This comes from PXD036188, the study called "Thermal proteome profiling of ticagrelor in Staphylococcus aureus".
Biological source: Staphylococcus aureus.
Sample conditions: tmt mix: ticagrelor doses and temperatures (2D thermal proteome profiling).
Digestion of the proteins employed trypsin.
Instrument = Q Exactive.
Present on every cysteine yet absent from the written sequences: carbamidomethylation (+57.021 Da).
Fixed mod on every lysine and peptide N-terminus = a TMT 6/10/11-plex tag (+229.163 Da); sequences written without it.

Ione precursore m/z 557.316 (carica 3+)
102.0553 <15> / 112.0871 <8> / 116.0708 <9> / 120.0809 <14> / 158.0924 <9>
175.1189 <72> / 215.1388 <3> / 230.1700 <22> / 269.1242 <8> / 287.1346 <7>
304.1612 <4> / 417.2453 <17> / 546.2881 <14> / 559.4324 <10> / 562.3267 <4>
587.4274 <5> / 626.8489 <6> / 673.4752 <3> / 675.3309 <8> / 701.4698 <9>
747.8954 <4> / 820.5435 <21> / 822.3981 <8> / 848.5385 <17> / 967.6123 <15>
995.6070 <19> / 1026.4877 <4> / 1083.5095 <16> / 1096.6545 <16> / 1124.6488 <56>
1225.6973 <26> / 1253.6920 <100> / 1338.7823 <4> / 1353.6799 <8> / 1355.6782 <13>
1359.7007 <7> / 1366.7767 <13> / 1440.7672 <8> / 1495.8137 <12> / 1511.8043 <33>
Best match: KGGFFEEIER - 99%
Elemental formula: C71[13C]8H122N16[15N]2O21 | Bond coverage: 9 of 9 | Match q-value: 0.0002 | Measured neutral mass: 1668.926 Da | Order not shown by the fragments: none
Explained peaks: immonium E = 102.0553 | immonium R-NH3 = 112.0871 | immonium F = 120.0809 | y1-NH3 = 158.0924 | y1 = 175.1189 | tag ion = 230.1700 | y2-NH3 = 287.1346 | y2 = 304.1612 | y3 = 417.2453 | y4 = 546.2881 | a1 = 559.4324 | b1 = 587.4274 | a3 = 673.4752 | y5 = 675.3309 | b3 = 701.4698 | a4 = 820.5435 | y6 = 822.3981 | b4 = 848.5385 | a5 = 967.6123 | b5 = 995.6070 | y8 = 1026.4877 | y9 = 1083.5095 | a6 = 1096.6545 | b6 = 1124.6488 | a7 = 1225.6973 | b7 = 1253.6920 | a8 = 1338.7823 | b8 = 1366.7767 | b9 = 1495.8137